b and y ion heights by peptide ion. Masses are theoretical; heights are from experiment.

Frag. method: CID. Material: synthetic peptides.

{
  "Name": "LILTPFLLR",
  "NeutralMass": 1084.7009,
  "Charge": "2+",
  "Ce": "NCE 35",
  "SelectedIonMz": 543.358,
  "mz": [972.624,911.596,859.540,798.512,746.456,685.428,645.408,548.355,486.816,441.307,430.274,401.287,373.732,340.259,323.208,288.203,227.175,175.119],
  "relInt": [1,3,100,6,29,3,39,1,7,23,10,9,2,11,4,6,29,4],
  "label": ["y8","b8","y7","b7","y6","b6","y5","y4","y8(2+)","b4","y7(2+)","y3","y6(2+)","b3","y5(2+)","y2","b2","y1"]
}

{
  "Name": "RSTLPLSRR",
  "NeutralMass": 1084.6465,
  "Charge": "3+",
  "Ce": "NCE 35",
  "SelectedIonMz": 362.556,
  "mz": [755.441,668.409,628.389,531.336,465.280,458.272,456.275,421.764,418.252,371.240,345.188,334.708,331.220,314.698,278.166,266.172,244.140,209.630,175.119],
  "relInt": [2,5,7,7,63,100,39,17,24,7,34,5,7,49,10,2,5,5,41],
  "label": ["b7","b6","y5","y4","y8(2+)","b4","b8(2+)","y7(2+)","y3","y6(2+)","b3","b6(2+)","y2","y5(2+)","b5(2+)","y4(2+)","b2","y3(2+)","y1"]
}

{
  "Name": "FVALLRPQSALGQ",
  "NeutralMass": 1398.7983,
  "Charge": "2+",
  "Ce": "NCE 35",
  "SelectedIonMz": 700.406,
  "mz": [1253.736,1252.737,1196.715,1153.669,1083.631,1082.632,1012.594,969.548,925.562,856.464,797.503,627.372,626.872,603.310,598.861,577.338,544.349,542.319,506.801,485.277,475.251,431.265,428.735,399.255,388.219,318.181,317.182,247.144,204.098],
  "relInt": [43,2,100,17,50,12,12,34,25,65,1,53,18,5,63,27,33,34,4,20,18,21,2,2,2,19,18,9,14],
  "label": ["b12","y12","b11","y11","b10","y10","b9","y9","b8","y8","b7","b12(2+)","y12(2+)","y6","b11(2+)","y11(2+)","b5","b10(2+)","b9(2+)","y9(2+)","y5","b4","y8(2+)","b7(2+)","y4","b3","y3","b2","y2"]
}

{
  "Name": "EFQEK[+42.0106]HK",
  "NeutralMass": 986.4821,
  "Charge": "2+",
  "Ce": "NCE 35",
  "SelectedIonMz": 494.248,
  "mz": [858.447,841.384,711.378,704.325,583.320,534.219,454.277,429.727,421.196,405.177,356.193,352.666,292.164,284.172,277.118,147.113],
  "relInt": [13,46,85,10,85,10,79,100,16,11,42,4,2,32,14,11],
  "label": ["y6","b6","y5","b5","y4","b4","y3","y6(2+)","b6(2+)","b3","y5(2+)","b5(2+)","y4(2+)","y2","b2","y1"]
}

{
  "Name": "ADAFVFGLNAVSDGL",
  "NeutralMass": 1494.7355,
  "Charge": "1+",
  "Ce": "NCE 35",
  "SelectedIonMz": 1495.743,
  "mz": [1424.706,1364.648,1309.679,1307.627,1238.642,1192.600,1105.568,1091.573,1006.499,992.505,935.462,845.436,821.419,788.415,708.335,675.331,651.314,504.245,490.251],
  "relInt": [1,56,10,44,6,19,100,11,62,38,18,17,21,8,3,6,3,2,2],
  "label": ["y14","b14","y13","b13","y12","b12","b11","y11","b10","y10","b9","y9","b8","y8","b7","y7","b6","b5","y5"]
}

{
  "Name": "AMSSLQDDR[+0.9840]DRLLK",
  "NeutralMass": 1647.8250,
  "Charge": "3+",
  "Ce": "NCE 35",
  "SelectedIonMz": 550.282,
  "mz": [789.401,723.881,680.365,636.849,580.307,458.764,203.085],
  "relInt": [2,100,3,1,3,1,5],
  "label": ["y13(2+)","y12(2+)","y11(2+)","y10(2+)","y9(2+)","y7(2+)","b2"]
}

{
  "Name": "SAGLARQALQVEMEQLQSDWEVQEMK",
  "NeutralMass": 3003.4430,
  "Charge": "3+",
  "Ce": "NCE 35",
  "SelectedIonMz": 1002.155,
  "mz": [1853.954,1725.895,1649.748,1612.811,1520.705,1484.753,1459.213,1429.676,1423.694,1395.183,1392.646,1364.156,1355.710,1338.641,1303.123,1299.635,1279.562,1235.605,1224.670,1186.071,1161.043,1151.504,1125.525,1121.550,1095.627,1068.982,1064.472,1028.510,996.559,970.997,955.419,949.445,927.481,890.898,868.500,863.451,825.377,806.909,763.365,760.856,755.416,742.880,684.379,678.359,640.285,634.323,612.838,556.320,548.317,535.254,498.783,407.196,400.219],
  "relInt": [2,1,2,2,2,10,2,50,2,2,9,39,13,2,2,67,37,100,12,54,6,56,3,31,14,3,21,15,2,23,4,24,64,2,9,63,3,30,20,3,5,8,5,6,4,21,10,2,2,29,7,9,2],
  "label": ["b17","b16","y13","b15","y12","b14","y25(2+)","b25(2+)","y24(2+)","y23(2+)","y11","b24(2+)","b13","y22(2+)","y21(2+)","b23(2+)","y10","b22(2+)","b12","b21(2+)","y19(2+)","y9","y18(2+)","b20(2+)","b11","y17(2+)","y8","b19(2+)","b10","b18(2+)","y15(2+)","y7","b17(2+)","y14(2+)","b9","b16(2+)","y13(2+)","b15(2+)","y6","y12(2+)","b8","b14(2+)","b7","b13(2+)","y10(2+)","y5","b12(2+)","b6","b11(2+)","y4","b10(2+)","y3","b5"]
}

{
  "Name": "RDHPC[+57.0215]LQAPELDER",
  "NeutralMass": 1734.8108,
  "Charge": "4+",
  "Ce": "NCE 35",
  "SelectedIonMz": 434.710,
  "mz": [758.368,661.315,659.322,602.780,538.259,535.777,532.273,527.244,521.240,506.247,489.732,488.902,479.235,478.226,454.214,439.884,419.188,415.206,409.194,402.189,390.185,379.688,359.175,333.642,326.824,304.162,303.145,266.640,222.764,175.119],
  "relInt": [6,6,2,65,5,4,35,3,2,1,100,1,1,5,35,3,38,13,8,34,12,72,10,2,9,13,7,15,2,2],
  "label": ["y6","y5","b11(2+)","b10(2+)","b9(2+)","y9(2+)","y4","y13(3+)","b13(3+)","b4","b8(2+)","y12(3+)","y8(2+)","b12(3+)","b7(2+)","b11(3+)","y3","y7(2+)","b3","b10(3+)","b6(2+)","y6(2+)","b9(3+)","b5(2+)","b8(3+)","y2","b7(3+)","y4(2+)","b5(3+)","y1"]
}

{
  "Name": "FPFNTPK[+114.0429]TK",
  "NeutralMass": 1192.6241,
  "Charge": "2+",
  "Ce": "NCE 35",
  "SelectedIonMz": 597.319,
  "mz": [1047.526,1046.563,949.510,946.478,802.442,688.399,607.287,587.351,524.267,506.240,490.298,475.259,392.197,344.703,248.160,245.128],
  "relInt": [6,3,34,4,33,22,4,49,100,6,4,12,7,2,3,13],
  "label": ["b8","y8","y7","b7","y6","y5","b5","y4","b8(2+)","b4","y3","y7(2+)","b3","y5(2+)","y2","b2"]
}

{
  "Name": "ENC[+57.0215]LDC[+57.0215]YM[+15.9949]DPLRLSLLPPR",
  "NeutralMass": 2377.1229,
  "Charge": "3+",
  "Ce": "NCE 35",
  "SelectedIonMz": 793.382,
  "mz": [1217.391,1102.364,1068.026,1005.460,988.011,955.328,948.918,931.469,892.376,873.955,712.408,682.425,638.890,632.234,595.393,581.377,517.208,482.309,476.309,404.123,369.224],
  "relInt": [2,2,21,7,33,1,2,100,2,53,36,11,17,3,13,32,2,16,6,2,16],
  "label": ["b9","b8","y17(2+)","b16(2+)","y16(2+)","b7","b15(2+)","y15(2+)","b14(2+)","y14(2+)","y12(2+)","y6","y11(2+)","b5","y5","y10(2+)","b4","y4","y8(2+)","b3","y3"]
}

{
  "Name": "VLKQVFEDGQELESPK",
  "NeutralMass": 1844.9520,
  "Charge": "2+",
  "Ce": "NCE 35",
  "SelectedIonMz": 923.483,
  "mz": [1633.807,1602.801,1515.769,1505.712,1386.726,1377.653,1278.585,1273.642,1144.600,1131.516,1016.541,1002.474,959.520,887.447,873.949,850.430,844.493,830.425,817.407,801.904,758.388,753.360,715.450,702.367,573.324,568.382,469.313,460.240,341.255,331.198],
  "relInt": [2,13,21,27,8,47,100,8,5,39,2,37,36,66,10,2,16,3,86,2,1,2,15,8,10,19,18,4,3,13],
  "label": ["y14","b14","b13","y13","b12","y12","y11","b11","b10","y10","b9","y9","b8","y8","y15(2+)","b15(2+)","b7","y7","y14(2+)","b14(2+)","b13(2+)","y13(2+)","b6","y6","y5","b5","b4","y4","b3","y3"]
}